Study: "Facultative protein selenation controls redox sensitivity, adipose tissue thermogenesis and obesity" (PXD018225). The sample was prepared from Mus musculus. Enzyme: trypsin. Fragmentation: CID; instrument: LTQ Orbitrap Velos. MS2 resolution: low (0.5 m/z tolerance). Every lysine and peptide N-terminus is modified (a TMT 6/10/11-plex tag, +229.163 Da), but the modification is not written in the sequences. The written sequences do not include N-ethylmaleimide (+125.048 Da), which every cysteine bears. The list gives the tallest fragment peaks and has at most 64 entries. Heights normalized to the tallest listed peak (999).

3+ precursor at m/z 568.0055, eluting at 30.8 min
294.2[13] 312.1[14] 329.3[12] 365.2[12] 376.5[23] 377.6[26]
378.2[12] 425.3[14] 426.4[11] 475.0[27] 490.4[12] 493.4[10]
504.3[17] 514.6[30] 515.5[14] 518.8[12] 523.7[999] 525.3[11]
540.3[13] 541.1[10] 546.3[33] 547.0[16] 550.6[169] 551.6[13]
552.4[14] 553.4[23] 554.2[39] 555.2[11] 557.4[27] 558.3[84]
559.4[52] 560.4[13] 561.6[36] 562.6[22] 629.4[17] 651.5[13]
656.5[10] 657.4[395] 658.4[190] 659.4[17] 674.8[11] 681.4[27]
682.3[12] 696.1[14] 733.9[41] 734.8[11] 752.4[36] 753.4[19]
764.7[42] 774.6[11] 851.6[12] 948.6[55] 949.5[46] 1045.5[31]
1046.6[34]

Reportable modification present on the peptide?
No, nothing to report.

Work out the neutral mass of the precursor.
Mass (neutral) 1700.995 Da, computed as (m/z − 1.00728) × 3.

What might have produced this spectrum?
TGGIVPPVAQQLHR
How sure: confident, 99%

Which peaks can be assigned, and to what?
475.0 (y8²⁺); 523.7 (y9²⁺); 553.4 (y4); 558.3 (b4); 657.4 (b5); 658.4 (b5+i); 681.4 (y5); 682.3 (y5+i); 752.4 (y6); 753.4 (y6+i); 764.7 (b13²⁺); 948.6 (y8); 1045.5 (y9)

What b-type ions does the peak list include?
b4, b5 and b13.